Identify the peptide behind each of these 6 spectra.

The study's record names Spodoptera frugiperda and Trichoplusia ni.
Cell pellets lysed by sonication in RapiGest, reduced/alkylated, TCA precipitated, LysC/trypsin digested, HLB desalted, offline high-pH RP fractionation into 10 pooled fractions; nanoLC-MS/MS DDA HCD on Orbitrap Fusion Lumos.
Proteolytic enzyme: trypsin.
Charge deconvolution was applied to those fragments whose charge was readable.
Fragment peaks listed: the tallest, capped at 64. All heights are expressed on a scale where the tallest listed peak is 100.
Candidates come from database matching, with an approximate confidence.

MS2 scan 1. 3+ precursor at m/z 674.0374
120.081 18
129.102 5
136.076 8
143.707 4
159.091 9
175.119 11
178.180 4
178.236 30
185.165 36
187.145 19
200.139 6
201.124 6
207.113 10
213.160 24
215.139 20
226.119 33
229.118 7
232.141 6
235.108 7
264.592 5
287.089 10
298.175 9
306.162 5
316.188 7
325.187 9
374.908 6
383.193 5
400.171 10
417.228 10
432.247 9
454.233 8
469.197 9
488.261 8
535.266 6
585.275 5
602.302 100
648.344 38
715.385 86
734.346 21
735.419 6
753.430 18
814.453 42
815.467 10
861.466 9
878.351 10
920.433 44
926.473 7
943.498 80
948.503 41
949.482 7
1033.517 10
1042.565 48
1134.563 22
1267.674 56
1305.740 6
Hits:
* LVSWGPLPQVEVINAQNR: 99%
Intensity explained: 57% | Bonds covered: 9 of 17 | From protein: Hyccin (LOC113508009, A0A7E5X2Z2) | Protein positions: 184-201 | Protein's organism: Trichoplusia ni | Stretches of unproven order: L1-V2, S3-L7, P8-Q9, A15-N17
Peaks accounted for:
mz,ion
159.09,W immonium
175.12,y(1)
185.17,a(2)
201.12,internal VE-CO
213.16,b(2)
226.12,internal PQ
229.12,internal VE
325.19,internal PQV
454.23,internal PQVE
488.26,y(4)
585.28,y(5)-NH3
602.30,y(5)
715.39,y(6)
735.42,b(7)-H2O
753.43,b(7)
814.45,y(7)
926.47,y(8)-NH3
943.50,y(8)
1042.57,y(9)
1267.67,y(11)

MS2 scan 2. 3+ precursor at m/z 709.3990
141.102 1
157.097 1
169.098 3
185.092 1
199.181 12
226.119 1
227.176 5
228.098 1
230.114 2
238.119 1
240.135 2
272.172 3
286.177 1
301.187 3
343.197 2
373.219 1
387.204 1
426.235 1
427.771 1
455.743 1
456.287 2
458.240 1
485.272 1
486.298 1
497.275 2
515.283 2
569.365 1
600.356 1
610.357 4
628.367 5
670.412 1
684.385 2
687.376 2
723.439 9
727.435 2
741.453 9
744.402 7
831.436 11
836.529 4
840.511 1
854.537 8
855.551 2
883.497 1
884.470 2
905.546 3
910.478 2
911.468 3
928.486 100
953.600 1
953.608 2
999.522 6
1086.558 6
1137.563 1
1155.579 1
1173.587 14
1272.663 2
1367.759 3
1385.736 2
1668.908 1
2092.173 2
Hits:
* LITGALTALVSSAPSGSNLTPR: 99%
Intensity explained: 83% | Bonds covered: 17 of 21 | From protein: DnaJ homolog subfamily C member 13 isoform X1 (LOC113505489, A0A7E5WT66) | Protein positions: 406-427 | Protein's organism: Trichoplusia ni | Stretches of unproven order: T3-A5, P21-R22
Peaks accounted for:
mz,ion
141.10,internal AP-CO
157.10,internal PS-CO
169.10,internal AP
185.09,internal PS
199.18,a(2)
227.18,b(2)
230.11,internal TGA
272.17,y(2)
286.18,internal ALT
343.20,internal ITGA
373.22,y(3)
426.24,internal NLTP
455.74,y(9)-H2O²⁺
456.29,b(5)
486.30,y(4)
569.37,b(6)
600.36,y(5)
670.41,b(7)
687.38,y(6)
723.44,b(8)-H2O
741.45,b(8)
744.40,y(7)
831.44,y(8)
836.53,b(9)-H2O
854.54,b(9)
910.48,y(9)-H2O
911.47,y(9)-NH3
928.49,y(9)
953.60,b(10)
999.52,y(10)
1086.56,y(11)
1155.58,y(12)-H2O
1173.59,y(12)
1272.66,y(13)
1385.74,y(14)

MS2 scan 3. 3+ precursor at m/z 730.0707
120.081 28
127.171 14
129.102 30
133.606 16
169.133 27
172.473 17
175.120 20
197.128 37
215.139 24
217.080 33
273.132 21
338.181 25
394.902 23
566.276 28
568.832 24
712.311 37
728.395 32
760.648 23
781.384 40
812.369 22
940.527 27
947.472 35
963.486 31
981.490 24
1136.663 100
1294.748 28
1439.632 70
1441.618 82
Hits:
* LHSIESNLSAPVVLEHLTTK: 90%
Intensity explained: 36% | Bonds covered: 6 of 19 | From protein: Nesprin-1-like isoform X1 (LOC113497210, A0A7E5VVT2) | Protein positions: 15569-15588 | Protein's organism: Trichoplusia ni | Stretches of unproven order: L1-S3, I4-N7, P11-L14, E15-K20
Peaks accounted for:
mz,ion
129.10,y(1)-H2O
338.18,b(3)
568.83,y(10)²⁺
728.40,y(6)
781.38,b(7)
963.49,b(9)-H2O
981.49,b(9)
1136.66,y(10)
1294.75,y(12)

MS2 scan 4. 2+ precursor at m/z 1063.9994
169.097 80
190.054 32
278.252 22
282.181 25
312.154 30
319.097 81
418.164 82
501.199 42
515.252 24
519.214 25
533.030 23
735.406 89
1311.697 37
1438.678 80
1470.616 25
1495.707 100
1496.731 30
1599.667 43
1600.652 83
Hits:
* (+42.01)-M(+15.99)EVTLGPNSFEEPSIQYK: 90%
Intensity explained: 56% | Bonds covered: 7 of 17 | From protein: Nuclear pore complex protein Nup214 (LOC113491935, A0A7E5V9H4) | Protein positions: 1-18 | Protein's organism: Trichoplusia ni | Stretches of unproven order: P7-E12, P13-K18
Peaks accounted for:
mz,ion
190.05,b(1)
319.10,b(2)
418.16,b(3)
501.20,b(4)-H2O
519.21,b(4)
735.41,y(6)
1438.68,y(12)
1495.71,y(13)

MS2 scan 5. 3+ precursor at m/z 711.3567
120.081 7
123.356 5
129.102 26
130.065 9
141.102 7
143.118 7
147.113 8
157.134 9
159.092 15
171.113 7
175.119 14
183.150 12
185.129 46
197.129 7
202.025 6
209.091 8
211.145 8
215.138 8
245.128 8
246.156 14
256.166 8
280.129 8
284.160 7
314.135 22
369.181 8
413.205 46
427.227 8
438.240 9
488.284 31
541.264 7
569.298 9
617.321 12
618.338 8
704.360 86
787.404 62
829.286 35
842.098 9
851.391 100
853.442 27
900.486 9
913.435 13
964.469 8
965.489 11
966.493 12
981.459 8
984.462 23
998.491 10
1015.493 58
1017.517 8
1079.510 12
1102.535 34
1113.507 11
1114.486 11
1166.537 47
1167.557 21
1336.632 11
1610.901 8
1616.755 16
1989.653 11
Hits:
* IAAPSEVQGLSDIM(+15.99)SEEIAR: 99%
Intensity explained: 52% | Bonds covered: 14 of 19 | From protein: Serine/threonine-protein kinase RIO3 (LOC113503675, A0A7E5WN18) | Protein positions: 8-27 | Protein's organism: Trichoplusia ni | Stretches of unproven order: I1-A2, P4-E6, V7-Q8, E17-I18
Peaks accounted for:
mz,ion
143.12,internal GL-CO
157.13,a(2)
171.11,internal GL
175.12,y(1)
185.13,b(2)
246.16,y(2)
256.17,b(3)
314.14,internal PSE
413.21,internal PSEV
488.28,y(4)
541.26,internal PSEVQ
569.30,b(6)
617.32,y(5)
704.36,y(6)
851.39,y(7)
853.44,b(9)
964.47,y(8)
1079.51,y(9)
1102.54,y(10)-CH4SO
1166.54,y(10)
1336.63,y(12)

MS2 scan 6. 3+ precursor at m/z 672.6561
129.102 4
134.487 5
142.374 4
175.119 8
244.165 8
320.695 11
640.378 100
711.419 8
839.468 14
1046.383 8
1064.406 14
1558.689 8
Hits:
* ATGSESESDEALGAAPAPVTR: 90%
Intensity explained: 85% | Bonds covered: 5 of 20 | From protein: Rho guanine nucleotide exchange factor 28 (LOC113495890, A0A7E5VQY6) | Protein positions: 271-291 | Protein's organism: Trichoplusia ni | Stretches of unproven order: A1-A11, G13-A14, P16-T20
Peaks accounted for:
mz,ion
175.12,y(1)
320.70,y(6)²⁺
640.38,y(6)
711.42,y(7)
839.47,y(9)
1046.38,b(11)-H2O
1064.41,b(11)